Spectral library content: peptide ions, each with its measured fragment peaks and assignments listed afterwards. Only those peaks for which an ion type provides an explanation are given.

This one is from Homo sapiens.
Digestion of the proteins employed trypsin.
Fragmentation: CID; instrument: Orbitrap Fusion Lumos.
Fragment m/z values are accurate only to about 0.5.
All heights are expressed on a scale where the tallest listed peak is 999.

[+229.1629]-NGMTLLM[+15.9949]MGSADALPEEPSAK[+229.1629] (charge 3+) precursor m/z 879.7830
376.3 32 y1
493.8 236 y7²⁺
515.3 22 b3-NH3
534.4 21 y3
550.4 27 y8²⁺
631.4 243 y4
641.3 35 b10²⁺
667.9 63 b11-H2O²⁺
676.9 62 b11²⁺
725.5 33 b12-H2O²⁺
734.5 130 b12²⁺
746.5 35 b5
760.6 38 y5
769.9 763 b13²⁺
817.6 29 b14-H2O²⁺
826.6 605 b14²⁺
859.4 53 b6
968.6 28 y7-H2O
986.6 999 y7
987.7 109 y7+i
1004.1 48 b17²⁺
1006.6 62 b7
1099.7 62 y8
1131.6 21 b20²⁺
1137.7 61 b8
1538.8 32 b13
1651.9 236 b14
1652.9 31 b14+i
Posterior probability: 85%
Close rivals: [+229.1629]-NGMTLLMM[+15.9949]GSADALPEEPSAK[+229.1629], probability 10%

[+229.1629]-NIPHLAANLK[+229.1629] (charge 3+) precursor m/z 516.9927
346.3 969 b4²⁺
376.4 394 y1
377.3 29 y1+i
402.9 770 b5²⁺
438.4 999 b6²⁺
457.4 167 b2
473.9 671 b7²⁺
489.4 224 y2
511.3 340 precursor-H2O³⁺
530.9 333 b8²⁺
554.4 55 b3
586.5 44 y3-NH3
587.5 422 b9²⁺
603.5 448 y3
604.5 38 y3+i
657.5 66 y4-NH3
674.5 460 y4
675.5 40 y4+i
691.5 270 b4
692.4 27 b4+i
728.5 86 y5-NH3
745.6 487 y5
746.6 55 y5+i
858.6 94 y6
Posterior probability: 99%

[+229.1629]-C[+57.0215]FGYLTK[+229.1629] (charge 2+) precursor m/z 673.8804
362.2 302 a1
376.4 490 y1
390.2 566 b1
477.4 609 y2
509.3 206 a2
537.3 363 b2
590.5 482 y3
594.4 312 b3
665.1 358 precursor-H2O²⁺
729.4 164 a4
753.5 243 y4
757.5 535 b4
810.6 807 y5
870.5 487 b5
957.6 999 y6
971.6 371 b6
Posterior probability: 99%

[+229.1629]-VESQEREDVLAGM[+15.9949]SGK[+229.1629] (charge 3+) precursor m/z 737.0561
601.9 999 b8²⁺
651.4 200 b9²⁺
708.0 282 b10²⁺
731.3 194 precursor-H2O³⁺
1007.7 223 y8
Posterior probability: 99%

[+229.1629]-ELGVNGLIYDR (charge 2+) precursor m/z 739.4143
359.2 287 b1
529.4 214 b3
628.4 199 b4
718.6 240 y6-H2O
730.4 483 precursor-H2O²⁺
912.6 444 b7
1006.7 511 y9
1025.7 475 b8
1119.8 475 y10
1303.8 999 b10
Posterior probability: 99%